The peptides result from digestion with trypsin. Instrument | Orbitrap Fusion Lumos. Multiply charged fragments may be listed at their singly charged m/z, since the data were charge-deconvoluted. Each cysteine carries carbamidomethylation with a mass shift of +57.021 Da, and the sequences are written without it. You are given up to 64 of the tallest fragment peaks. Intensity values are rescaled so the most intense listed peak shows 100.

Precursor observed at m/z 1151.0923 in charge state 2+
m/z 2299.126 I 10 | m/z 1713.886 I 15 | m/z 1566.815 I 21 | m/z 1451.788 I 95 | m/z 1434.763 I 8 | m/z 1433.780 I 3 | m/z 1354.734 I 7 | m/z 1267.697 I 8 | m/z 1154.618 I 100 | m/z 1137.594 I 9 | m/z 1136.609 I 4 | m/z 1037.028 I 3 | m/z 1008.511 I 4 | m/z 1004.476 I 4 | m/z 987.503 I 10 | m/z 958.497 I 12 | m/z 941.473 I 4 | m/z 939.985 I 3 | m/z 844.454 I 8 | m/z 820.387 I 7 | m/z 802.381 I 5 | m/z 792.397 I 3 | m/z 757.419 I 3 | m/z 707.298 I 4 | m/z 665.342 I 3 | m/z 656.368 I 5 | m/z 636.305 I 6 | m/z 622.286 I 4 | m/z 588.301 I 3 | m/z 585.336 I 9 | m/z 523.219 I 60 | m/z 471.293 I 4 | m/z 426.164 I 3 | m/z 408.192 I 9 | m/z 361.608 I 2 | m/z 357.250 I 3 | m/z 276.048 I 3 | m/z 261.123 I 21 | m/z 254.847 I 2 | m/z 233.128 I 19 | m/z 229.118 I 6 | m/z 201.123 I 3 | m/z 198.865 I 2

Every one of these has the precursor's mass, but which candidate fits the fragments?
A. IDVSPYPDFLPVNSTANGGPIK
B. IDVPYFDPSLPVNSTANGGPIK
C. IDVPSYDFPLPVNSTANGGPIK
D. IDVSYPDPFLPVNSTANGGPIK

IDVPYFDPSLPVNSTANGGPIK, candidate B.

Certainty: 0.99
Peak annotations:
  201.123 a2
  229.118 b2
  233.128 internal-PY-CO
  261.123 internal-PY
  357.250 y3
  408.192 internal-PYF
  426.164 internal-YFD
  471.293 y5
  523.219 internal-PYFD
  585.336 y6
  588.301 b5
  656.368 y7
  757.419 y8
  844.454 y9
  941.473 y10-NH3
  958.497 y10
  987.503 y19²⁺
  1037.028 y20²⁺
  1136.609 y12-H2O
  1137.594 y12-NH3
  1154.618 y12
  1267.697 y13
  1354.734 y14
  1433.780 y15-H2O
  1434.763 y15-NH3
  1451.788 y15
  1566.815 y16
  1713.886 y17